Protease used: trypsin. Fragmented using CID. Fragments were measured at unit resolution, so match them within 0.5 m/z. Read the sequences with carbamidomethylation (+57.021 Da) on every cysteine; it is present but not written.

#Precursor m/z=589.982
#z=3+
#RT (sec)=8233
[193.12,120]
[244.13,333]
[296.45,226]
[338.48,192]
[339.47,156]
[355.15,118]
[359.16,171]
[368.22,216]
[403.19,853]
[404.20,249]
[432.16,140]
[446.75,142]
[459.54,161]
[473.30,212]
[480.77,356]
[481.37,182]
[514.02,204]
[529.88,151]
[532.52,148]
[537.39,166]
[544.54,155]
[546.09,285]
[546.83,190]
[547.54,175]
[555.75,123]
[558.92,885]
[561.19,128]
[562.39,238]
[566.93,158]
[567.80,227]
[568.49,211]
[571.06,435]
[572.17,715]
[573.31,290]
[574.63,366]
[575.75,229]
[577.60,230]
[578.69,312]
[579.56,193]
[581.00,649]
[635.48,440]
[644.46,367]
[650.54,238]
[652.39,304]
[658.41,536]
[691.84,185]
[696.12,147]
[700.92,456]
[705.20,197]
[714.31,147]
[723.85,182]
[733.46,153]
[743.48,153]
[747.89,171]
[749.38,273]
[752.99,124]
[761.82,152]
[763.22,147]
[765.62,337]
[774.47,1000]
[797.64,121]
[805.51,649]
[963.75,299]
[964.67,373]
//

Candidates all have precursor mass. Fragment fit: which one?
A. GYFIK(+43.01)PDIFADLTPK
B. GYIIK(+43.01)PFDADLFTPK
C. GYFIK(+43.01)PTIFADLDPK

Candidate C.

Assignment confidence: 90%
Peak identities: 193.12 [a2]; 244.13 [y2]; 359.16 [y3]; 368.22 [b3]; 403.19 [y7 2+]; 481.37 [b4]; 555.75 [b9 2+]; 558.92 [y10 2+]; 571.06 [y14 3+]; 644.46 [y11 2+]; 652.39 [b5]; 658.41 [y6]; 700.92 [y12 2+]; 749.38 [b6]; 763.22 [b13 2+]; 774.47 [y13 2+]; 805.51 [y7]; 963.75 [b8]